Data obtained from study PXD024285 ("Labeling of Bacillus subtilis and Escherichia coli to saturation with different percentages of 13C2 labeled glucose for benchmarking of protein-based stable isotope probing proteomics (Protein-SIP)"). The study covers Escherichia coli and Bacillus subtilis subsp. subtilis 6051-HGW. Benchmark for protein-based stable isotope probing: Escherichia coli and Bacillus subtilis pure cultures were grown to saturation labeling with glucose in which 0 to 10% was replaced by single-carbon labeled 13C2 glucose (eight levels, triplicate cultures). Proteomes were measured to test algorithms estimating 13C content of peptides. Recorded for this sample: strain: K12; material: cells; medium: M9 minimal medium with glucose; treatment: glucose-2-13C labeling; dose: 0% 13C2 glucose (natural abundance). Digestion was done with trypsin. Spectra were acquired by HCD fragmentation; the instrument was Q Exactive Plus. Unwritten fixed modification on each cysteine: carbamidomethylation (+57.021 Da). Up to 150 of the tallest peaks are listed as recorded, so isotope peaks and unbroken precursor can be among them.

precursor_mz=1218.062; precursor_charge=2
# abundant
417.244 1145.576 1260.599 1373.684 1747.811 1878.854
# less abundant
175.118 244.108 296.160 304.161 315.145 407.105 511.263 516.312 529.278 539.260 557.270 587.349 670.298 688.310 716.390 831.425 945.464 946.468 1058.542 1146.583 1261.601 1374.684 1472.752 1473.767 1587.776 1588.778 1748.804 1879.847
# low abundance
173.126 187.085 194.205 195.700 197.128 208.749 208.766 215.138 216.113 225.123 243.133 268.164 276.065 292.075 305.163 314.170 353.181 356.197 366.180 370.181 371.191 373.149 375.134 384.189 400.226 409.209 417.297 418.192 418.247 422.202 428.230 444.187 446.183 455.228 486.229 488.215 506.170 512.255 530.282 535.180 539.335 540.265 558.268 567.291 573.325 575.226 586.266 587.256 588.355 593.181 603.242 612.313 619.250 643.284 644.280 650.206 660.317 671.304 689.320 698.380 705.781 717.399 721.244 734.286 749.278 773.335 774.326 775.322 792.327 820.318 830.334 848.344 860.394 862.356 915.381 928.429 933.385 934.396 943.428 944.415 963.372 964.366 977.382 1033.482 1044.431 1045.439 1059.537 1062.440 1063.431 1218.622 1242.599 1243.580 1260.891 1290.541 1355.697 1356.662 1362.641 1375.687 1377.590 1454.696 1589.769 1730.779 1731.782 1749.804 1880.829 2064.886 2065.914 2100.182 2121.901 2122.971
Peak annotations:
175.118,y1
215.138,a2
216.113,GW-28 internal
225.123,b2-18
243.133,b2
244.108,GW internal
276.065,CD internal
292.075,MC internal
296.160,b3-18
304.161,y2
305.163,y2 isotope
314.170,b3
315.145,AGW internal
353.181,b4-18
371.191,b4
375.134,CDV internal
407.105,MCD internal
417.244,y3
418.247,y3 isotope
428.230,LAGW internal
446.183,AGWM internal
488.215,CDVL internal
506.170,MCDV internal
516.312,y4
529.278,a5
530.282,a5 isotope
535.180,GWMC internal
539.260,b5-18
540.265,b5-18 isotope
557.270,b5
558.268,b5 isotope
587.349,y5
588.355,y5 isotope
593.181,WMCD internal
660.317,a6
670.298,b6-18
671.304,b6-18 isotope
688.310,b6
689.320,b6 isotope
698.380,y6-18
716.390,y6
717.399,y6 isotope
830.334,b7-18
831.425,y7
848.344,b7
928.429,y8-17
945.464,y8
946.468,y8 isotope
963.372,b8
1044.431,b9-18
1045.439,b9-18 isotope
1058.542,y9
1059.537,y9 isotope
1062.440,b9
1145.576,y10
1146.583,y10 isotope
1242.599,y11-18
1243.580,y11-17
1260.599,y11
1261.601,y11 isotope
1290.541,b11
1356.662,y12-17
1373.684,y12
1374.684,y12 isotope
1375.687,y12 2nd isotope
1377.590,b12
1472.752,y13
1473.767,y13 isotope
1587.776,y14
1588.778,y14 isotope
1589.769,y14 2nd isotope
1730.779,y15-17
1731.782,y15-17 isotope
1747.811,y15
1748.804,y15 isotope
1749.804,y15 2nd isotope
1878.854,y16
1879.847,y16 isotope
Peptide call: ELAGWMCDVLDSINDEAVIER
Chance of being right: 0.99
Modifications: only the fixed ones
Molecular formula: C103H163N27O37S2
Calculated monoisotopic mass: 2434.1145 Da
Explained intensity: 86%
Cleavages seen: 19 of 20
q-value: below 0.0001
Protein: Serine hydroxymethyltransferase (glyA, Q8XA55)
Residues: 381-401
Residues the ladder does not order: E1-L2